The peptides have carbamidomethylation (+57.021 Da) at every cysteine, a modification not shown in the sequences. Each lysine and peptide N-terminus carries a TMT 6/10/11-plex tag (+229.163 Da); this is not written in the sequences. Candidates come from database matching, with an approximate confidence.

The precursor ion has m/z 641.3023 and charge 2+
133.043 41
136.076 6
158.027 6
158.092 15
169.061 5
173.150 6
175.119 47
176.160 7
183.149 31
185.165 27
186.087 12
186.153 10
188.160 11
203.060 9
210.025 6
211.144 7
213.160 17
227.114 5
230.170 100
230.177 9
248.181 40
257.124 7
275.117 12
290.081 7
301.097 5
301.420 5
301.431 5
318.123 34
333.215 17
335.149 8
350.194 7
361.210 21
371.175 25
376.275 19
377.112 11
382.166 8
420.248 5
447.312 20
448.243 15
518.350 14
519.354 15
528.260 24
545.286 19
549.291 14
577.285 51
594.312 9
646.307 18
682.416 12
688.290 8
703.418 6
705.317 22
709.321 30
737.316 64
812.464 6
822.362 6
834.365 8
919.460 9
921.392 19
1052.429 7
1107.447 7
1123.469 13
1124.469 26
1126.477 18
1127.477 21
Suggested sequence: MSECPICR
Probability correct: 99%
Close rivals: none close
Modified residues: only the fixed ones
Chemical formula: C48[13C]4H89N14[15N]O16S3
Calculated mass: 1280.5878 Da
Backbone bonds with an ion: 7 of 7
Precursor neutral mass: 1280.590 Da
Order not shown by the fragments: none
Annotation:
133.043 41 imm(C(cam))
136.076 6 none
158.027 6 none
158.092 15 y1-17
169.061 5 none
173.150 6 none
175.119 47 y1
176.160 7 none
183.149 31 none
185.165 27 none
186.087 12 none
186.153 10 none
188.160 11 none
203.060 9 none
210.025 6 none
211.144 7 none
213.160 17 none
227.114 5 none
230.170 100 tag ion
230.177 9 none
248.181 40 none
257.124 7 none
275.117 12 none
290.081 7 none
301.097 5 none
301.420 5 none
301.431 5 none
318.123 34 y2-17
333.215 17 a1
335.149 8 y2
350.194 7 none
361.210 21 b1
371.175 25 internal CPI
376.275 19 none
377.112 11 internal SEC
382.166 8 none
420.248 5 a2
447.312 20 none
448.243 15 b2
518.350 14 none
519.354 15 none
528.260 24 y4-17
545.286 19 y4
549.291 14 a3
577.285 51 b3
594.312 9 none
646.307 18 none
682.416 12 none
688.290 8 y5-17
703.418 6 none
705.317 22 y5
709.321 30 a4
737.316 64 b4
812.464 6 none
822.362 6 none
834.365 8 b5
919.460 9 none
921.392 19 y7
1052.429 7 none
1107.447 7 none
1123.469 13 none
1124.469 26 none
1126.477 18 none
1127.477 21 none

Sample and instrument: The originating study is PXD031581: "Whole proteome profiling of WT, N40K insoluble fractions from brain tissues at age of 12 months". The sample was prepared from Mus musculus. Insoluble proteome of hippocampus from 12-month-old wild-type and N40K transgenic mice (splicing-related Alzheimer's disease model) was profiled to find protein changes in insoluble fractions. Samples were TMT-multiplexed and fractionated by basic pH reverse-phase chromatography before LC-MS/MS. Proteins were subjected to digestion with trypsin. Instrument = Q Exactive HF; fragmentation = HCD.